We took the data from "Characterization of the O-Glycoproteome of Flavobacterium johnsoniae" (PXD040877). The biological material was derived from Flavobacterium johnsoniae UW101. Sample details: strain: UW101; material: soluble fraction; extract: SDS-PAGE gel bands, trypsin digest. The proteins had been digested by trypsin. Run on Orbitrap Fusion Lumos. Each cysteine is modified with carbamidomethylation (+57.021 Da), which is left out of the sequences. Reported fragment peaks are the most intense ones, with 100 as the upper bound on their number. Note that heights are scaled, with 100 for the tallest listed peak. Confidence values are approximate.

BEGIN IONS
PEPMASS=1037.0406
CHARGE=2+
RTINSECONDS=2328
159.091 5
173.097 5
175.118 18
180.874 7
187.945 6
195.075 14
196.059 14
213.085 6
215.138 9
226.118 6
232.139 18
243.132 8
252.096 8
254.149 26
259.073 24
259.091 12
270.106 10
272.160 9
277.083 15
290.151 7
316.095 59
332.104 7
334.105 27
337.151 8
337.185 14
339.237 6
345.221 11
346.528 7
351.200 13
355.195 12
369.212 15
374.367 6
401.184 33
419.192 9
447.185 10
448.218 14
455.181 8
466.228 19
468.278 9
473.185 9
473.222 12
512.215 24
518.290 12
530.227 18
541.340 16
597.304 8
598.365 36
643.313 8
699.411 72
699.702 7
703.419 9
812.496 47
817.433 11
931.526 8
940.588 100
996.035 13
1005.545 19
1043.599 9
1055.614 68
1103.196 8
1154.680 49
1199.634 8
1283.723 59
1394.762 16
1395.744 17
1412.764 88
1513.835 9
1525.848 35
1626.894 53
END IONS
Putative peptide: EM(+15.99)GLTIEEVDKLTGPVIGR, very high
Modifications: oxidation on M2 | Calculated monoisotopic mass: 2072.0824 Da | Explained intensity: 73% | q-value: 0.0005 | Source protein: 3-hydroxyacyl-CoA dehydrogenase, NAD-binding (Fjoh_4753, A5FAL7) | Protein positions: 227-245 | Protein's organism: Flavobacterium johnsoniae | Order taken from the database: E1-M2, P15-V16
Fragment annotation:
- y_1, 175.118
- b_2-CH4SO, 213.085
- int(LT), 215.138
- y_2, 232.139
- int(IE), 243.132
- int(GPV), 254.149
- b_2-H2O, 259.073
- int(EE), 259.091
- b_3-CH4SO, 270.106
- int(GLT), 272.160
- b_2, 277.083
- b_3-H2O, 316.095
- b_3, 334.105
- y_3, 345.221
- int(TGPV), 355.195
- int(LTGP), 369.212
- a_4, 419.192
- b_4, 447.185
- int(EEVD), 473.185
- int(TIEE), 473.222
- b_5-H2O, 530.227
- y_5, 541.340
- y_6, 598.365
- b_6-H2O, 643.313
- y_7, 699.411
- y_8, 812.496
- y_9, 940.588
- y_10, 1055.614
- y_11, 1154.680
- y_12, 1283.723
- y_13-H2O, 1394.762
- y_13-NH3, 1395.744
- y_13, 1412.764
- y_14, 1525.848
- y_15, 1626.894